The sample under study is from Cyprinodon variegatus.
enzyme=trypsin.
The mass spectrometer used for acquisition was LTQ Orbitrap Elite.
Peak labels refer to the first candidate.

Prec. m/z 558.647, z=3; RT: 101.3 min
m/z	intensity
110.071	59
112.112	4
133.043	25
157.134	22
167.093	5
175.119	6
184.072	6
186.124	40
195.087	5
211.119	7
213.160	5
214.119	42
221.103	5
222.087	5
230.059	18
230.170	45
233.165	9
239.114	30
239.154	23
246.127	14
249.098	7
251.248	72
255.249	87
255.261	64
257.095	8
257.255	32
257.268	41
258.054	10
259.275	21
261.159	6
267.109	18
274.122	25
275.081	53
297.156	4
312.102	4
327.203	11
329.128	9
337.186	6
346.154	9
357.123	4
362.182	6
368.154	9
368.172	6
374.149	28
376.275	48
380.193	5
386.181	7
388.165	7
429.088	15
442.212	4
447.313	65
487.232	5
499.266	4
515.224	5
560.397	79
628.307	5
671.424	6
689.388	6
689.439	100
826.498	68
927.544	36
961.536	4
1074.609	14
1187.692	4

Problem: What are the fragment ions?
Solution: 376.275 -> y1, 447.313 -> y2, 560.397 -> y3, 689.439 -> y4, 826.498 -> y5, 927.544 -> y6, 1074.609 -> y7, 1187.692 -> y8, 274.122 -> b2, 388.165 -> b3, 487.232 -> b4, 671.424 -> y4-H2O, 246.127 -> a2, 327.203 -> internal-NVL, 362.182 -> internal-HEL-H2O, 368.154 -> internal-THE, 368.172 -> internal-FTH-H2O, 374.149 -> internal-C(+57.02)NV, 380.193 -> internal-HEL, 386.181 -> internal-FTH, 499.266 -> internal-LFTH, 515.224 -> internal-FTHE, 110.071 -> imm. H, 133.043 -> imm. C(cam), 230.170 -> intact tag

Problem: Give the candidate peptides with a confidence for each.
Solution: LC(+57.02)NVLFTHELAK(+229.16)
Match probability: 99%

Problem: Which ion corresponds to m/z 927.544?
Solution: The peak at m/z 927.544 is assigned to y6, which represents the last 6 residues (THELAK), charge 1+.